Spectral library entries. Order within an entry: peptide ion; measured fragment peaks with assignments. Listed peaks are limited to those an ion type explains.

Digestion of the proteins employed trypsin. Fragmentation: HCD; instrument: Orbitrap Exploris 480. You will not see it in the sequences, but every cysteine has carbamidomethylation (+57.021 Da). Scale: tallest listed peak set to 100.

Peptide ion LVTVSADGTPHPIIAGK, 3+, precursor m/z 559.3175
110.07	8	immonium H
129.10	21	y1-H2O
130.09	7	y1-NH3
131.08	9	int SA-CO
147.11	13	y1
159.08	10	int SA
173.13	84	int VT-CO
185.16	100	a2
201.12	33	int VT
204.13	15	y2
213.16	43	b2
235.12	11	int PH
275.17	23	y3
288.16	8	int TVS
296.20	15	b3-H2O
314.21	13	b3
388.26	8	y4
416.76	11	y8++
486.78	8	y10-H2O++
553.30	8	y11++
598.39	54	y6
623.33	9	y13-H2O++
632.34	24	y13++
832.50	57	y8
1105.60	13	y11
1263.67	24	y13
Confidence: 99%

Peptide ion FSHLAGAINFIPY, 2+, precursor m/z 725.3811
110.07	4	immonium H
120.08	22	immonium F
136.08	2	immonium Y
182.08	2	y1
251.15	2	int HL
279.13	100	y2
354.16	2	b3-H2O
372.17	9	b3
456.24	1	b9++
457.26	3	a4
485.25	8	b4
529.77	2	b10++
556.29	8	b5
613.31	7	b6
656.35	4	a7
666.34	2	b7-H2O
684.35	21	b7
769.44	2	a8
797.43	13	b8
883.48	2	a9
894.45	2	b9-NH3
911.47	20	b9
1030.55	5	a10
1040.53	1	b10-H2O
1041.51	2	b10-NH3
1058.54	20	b10
1143.63	2	a11
1171.62	6	b11
Confidence: 99%